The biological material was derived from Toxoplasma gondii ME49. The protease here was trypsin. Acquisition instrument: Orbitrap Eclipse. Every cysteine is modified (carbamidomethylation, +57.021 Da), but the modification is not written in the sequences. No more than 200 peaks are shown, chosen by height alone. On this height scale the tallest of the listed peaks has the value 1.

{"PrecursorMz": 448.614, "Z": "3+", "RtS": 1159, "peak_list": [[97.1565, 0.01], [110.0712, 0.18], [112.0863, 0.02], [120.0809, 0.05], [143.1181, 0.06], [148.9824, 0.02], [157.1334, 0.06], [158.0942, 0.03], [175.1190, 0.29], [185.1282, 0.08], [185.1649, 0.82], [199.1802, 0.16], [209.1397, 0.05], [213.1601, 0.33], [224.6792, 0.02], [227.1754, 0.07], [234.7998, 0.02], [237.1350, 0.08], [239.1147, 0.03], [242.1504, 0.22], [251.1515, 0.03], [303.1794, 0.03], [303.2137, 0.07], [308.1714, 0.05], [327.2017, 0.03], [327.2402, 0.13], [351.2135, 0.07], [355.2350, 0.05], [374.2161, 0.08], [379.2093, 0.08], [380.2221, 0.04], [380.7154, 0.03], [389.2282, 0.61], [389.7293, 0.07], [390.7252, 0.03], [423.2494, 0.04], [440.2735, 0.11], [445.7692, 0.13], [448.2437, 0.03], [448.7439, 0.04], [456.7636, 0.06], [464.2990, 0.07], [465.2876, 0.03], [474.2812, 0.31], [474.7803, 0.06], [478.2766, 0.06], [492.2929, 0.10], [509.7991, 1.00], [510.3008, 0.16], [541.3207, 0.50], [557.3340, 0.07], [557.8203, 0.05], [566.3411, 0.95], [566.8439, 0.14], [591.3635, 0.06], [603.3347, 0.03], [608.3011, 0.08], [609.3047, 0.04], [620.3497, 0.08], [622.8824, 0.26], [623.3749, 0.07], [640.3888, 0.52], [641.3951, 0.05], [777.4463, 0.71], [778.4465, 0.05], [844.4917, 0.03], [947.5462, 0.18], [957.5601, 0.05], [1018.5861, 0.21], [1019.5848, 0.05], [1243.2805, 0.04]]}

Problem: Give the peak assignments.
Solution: 175.1190 = y1 +R, 303.2137 = y2 +K, 440.2735 = y3 +H, 541.3207 = y4 +T, 640.3888 = y5 +V, 777.4463 = y6 +H, 389.2282 = y6 2+, 445.7692 = y7 2+ +I, 947.5462 = y8 +G, 474.2812 = y8 2+, 1018.5861 = y9 +A, 509.7991 = y9 2+, 566.3411 = y10 2+ +I, 622.8824 = y11 2+ +L, 213.1601 = b2 +VL, 158.0942 = y1-NH3, 423.2494 = y3-NH3, 380.2221 = y6-H2O 2+, 380.7154 = y6-NH3 2+, 557.3340 = y10-H2O 2+, 185.1649 = a2, 157.1334 = internal IA-CO, 185.1282 = internal IA, 199.1802 = internal LI-CO, 209.1397 = internal HV-CO, 227.1754 = internal LI, 237.1350 = internal HV, 239.1147 = internal TH, 242.1504 = internal IAG, 251.1515 = internal IH, 308.1714 = internal GIH, 355.2350 = internal LIAG, 379.2093 = internal AGIH, 110.0712 = imm(H), 112.0863 = imm(R-NH3), 389.7293 = y6 2+ isotope, 474.7803 = y8 2+ isotope, 510.3008 = y9 2+ isotope, 566.8439 = y10 2+ isotope, 641.3951 = y5 isotope, 778.4465 = y6 isotope, 1019.5848 = y9 isotope

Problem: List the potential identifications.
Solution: VLIAGIHVTHKR (0.99)